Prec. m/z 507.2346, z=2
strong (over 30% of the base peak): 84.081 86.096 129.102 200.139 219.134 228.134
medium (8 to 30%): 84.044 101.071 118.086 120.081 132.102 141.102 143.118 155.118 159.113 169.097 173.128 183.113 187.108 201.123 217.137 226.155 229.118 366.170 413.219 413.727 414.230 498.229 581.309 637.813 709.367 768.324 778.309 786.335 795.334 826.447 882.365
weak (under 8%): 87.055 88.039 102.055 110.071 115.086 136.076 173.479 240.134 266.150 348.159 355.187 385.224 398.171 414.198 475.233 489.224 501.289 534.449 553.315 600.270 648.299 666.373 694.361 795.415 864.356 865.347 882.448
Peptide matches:
* NLGESFM[Oxidation]SI	0.99
PTMs: oxidation on M7
Matched intensity: 45%
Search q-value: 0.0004
Source protein: Cytoplasmic dynein 1 heavy chain 1 (DYNC1H1, Q14204)
Location: 4012-4020
Organism: Homo sapiens
Order not shown by the fragments: N1-L2, G3-E4, S5-F6
Peak assignments: [(84.044, "immonium E-H2O"), (86.096, "immonium L/I"), (87.055, "a1"), (102.055, "immonium E"), (120.081, "immonium F"), (132.102, "y1"), (200.139, "a2"), (201.123, "y2-H2O"), (219.134, "y2"), (228.134, "b2"), (348.159, "y3-H2O"), (366.170, "y3"), (414.198, "b4"), (475.233, "p-CH4SO++"), (498.229, "p-H2O++"), (600.270, "y5"), (648.299, "b6"), (768.324, "y7-H2O"), (778.309, "b7-NH3"), (786.335, "y7"), (795.334, "b7"), (864.356, "b8-H2O"), (865.347, "b8-NH3"), (882.365, "b8")]

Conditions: The sample was taken from Homo sapiens. Sample conditions: run type: fraction series; strain: SK-N-MC expressing HLA-A*02:01; material: cells; health: Ewing sarcoma; treatment: interferon gamma; dose: 100 IU/mL; time: 24 h; extract: HLA class I peptides (bb7.2 immunoprecipitation); fraction: 8. Note that the peptides were measured with no protease digestion. How were the spectra acquired? On Orbitrap Fusion, using HCD.